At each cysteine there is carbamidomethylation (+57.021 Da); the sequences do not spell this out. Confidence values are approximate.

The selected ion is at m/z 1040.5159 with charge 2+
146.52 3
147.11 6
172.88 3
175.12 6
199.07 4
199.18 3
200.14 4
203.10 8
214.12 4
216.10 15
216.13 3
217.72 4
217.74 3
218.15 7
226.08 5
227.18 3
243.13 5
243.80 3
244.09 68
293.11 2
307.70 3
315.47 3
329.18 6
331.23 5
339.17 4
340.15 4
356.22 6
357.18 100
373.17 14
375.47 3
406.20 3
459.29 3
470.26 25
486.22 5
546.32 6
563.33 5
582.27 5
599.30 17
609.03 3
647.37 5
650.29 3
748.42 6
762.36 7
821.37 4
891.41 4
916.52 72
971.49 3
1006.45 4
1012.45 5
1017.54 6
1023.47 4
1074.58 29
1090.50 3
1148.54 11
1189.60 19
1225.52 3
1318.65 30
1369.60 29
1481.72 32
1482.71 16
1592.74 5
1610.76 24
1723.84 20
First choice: NEIIEYEDGTPATTSQLAK
Confidence in the match: secure
Modified residues: none
Calculated mass: 2079.0008 Da
Error: +7.9 ppm
Explained intensity: 79%
Bond coverage: 16 of 18
Protein match: Cytochrome c domain-containing protein (NEMVEDRAFT_v1g231343, A7T224)
Organism: Nematostella vectensis
Neutral mass: 2079.017 Da
Order not shown by the fragments: N1-E2, P11-A12
Peaks accounted for:
147.11 y1
199.18 int. II-CO
200.14 y2-H2O
203.10 int. TT
216.10 a2
218.15 y2
226.08 b2-H2O
227.18 int. II
243.13 int. EI
244.09 b2
293.11 int. EY
329.18 a3
331.23 y3
339.17 b3-H2O
340.15 b3-NH3
356.22 int. EII
357.18 b3
406.20 int. IEY
459.29 y4
470.26 b4
546.32 y5
582.27 b5-NH3
599.30 b5
647.37 y6
748.42 y7
762.36 b6
891.41 b7
916.52 y9
1006.45 b8
1017.54 y10
1074.58 y11
1189.60 y12
1318.65 y13
1481.72 y14
1592.74 y15-H2O
1610.76 y15
1723.84 y16

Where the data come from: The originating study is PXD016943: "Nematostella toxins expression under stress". Sample organism: Nematostella vectensis. Conditions of this sample: material: whole polyps (3 females pooled); strain: North Carolina population; treatment: control (20 °C, normal conditions). Digested with trypsin. Spectra were recorded on Q Exactive using HCD fragmentation.